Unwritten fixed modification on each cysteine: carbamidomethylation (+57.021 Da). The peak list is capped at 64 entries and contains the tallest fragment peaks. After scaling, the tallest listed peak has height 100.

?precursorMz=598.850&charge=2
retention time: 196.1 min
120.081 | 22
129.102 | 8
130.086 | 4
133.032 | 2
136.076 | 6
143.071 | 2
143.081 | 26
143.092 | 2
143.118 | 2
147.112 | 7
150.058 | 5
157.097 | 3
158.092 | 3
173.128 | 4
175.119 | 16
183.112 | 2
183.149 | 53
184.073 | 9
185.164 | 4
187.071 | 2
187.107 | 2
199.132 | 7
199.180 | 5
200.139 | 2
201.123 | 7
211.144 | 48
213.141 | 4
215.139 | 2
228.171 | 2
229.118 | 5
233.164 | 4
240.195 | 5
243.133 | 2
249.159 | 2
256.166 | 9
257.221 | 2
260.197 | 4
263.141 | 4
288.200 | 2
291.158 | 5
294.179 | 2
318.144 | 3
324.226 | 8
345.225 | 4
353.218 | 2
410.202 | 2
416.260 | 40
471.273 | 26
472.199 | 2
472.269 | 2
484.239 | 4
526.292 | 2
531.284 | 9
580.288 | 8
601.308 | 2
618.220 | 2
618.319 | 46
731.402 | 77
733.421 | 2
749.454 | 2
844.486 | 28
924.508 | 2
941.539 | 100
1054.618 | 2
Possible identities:
#1 [Carbamyl]-VIPLISDAGLR	high
Mods: carbamylation on the N-terminus
Molecular formula: C53H93N15O16
Explained intensity: 76%
From protein: LETM1 domain-containing protein 1 (LETMD1, Q6P1Q0)
Residues: 201-211
Species: Homo sapiens
Marked peaks: 175.119 -> y1 +R, 288.200 -> y2 +L, 345.225 -> y3 +G, 416.260 -> y4 +A, 531.284 -> y5 +D, 618.319 -> y6 +S, 731.402 -> y7 +I, 844.486 -> y8 +L, 941.539 -> y9 +P, 471.273 -> y9++, 1054.618 -> y10 +I, 143.081 -> b1 +[Carbamyl]-V, 256.166 -> b2 +I, 353.218 -> b3 +P, 158.092 -> y1-NH3, 924.508 -> y9-NH3, 228.171 -> a2, 173.128 -> internal-IS-CO, 183.112 -> internal-IS-H2O, 183.149 -> internal-IP-CO, 187.071 -> internal-DA, 201.123 -> internal-IS, 211.144 -> internal-IP, 324.226 -> internal-IPL

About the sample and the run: The sample under study is from Homo sapiens. Recorded for this sample: run type: fraction series; strain: HEK293; material: cells; dose: 250 µg peptide; fraction: 01. The digestion used trypsin. Fragmentation technique: HCD.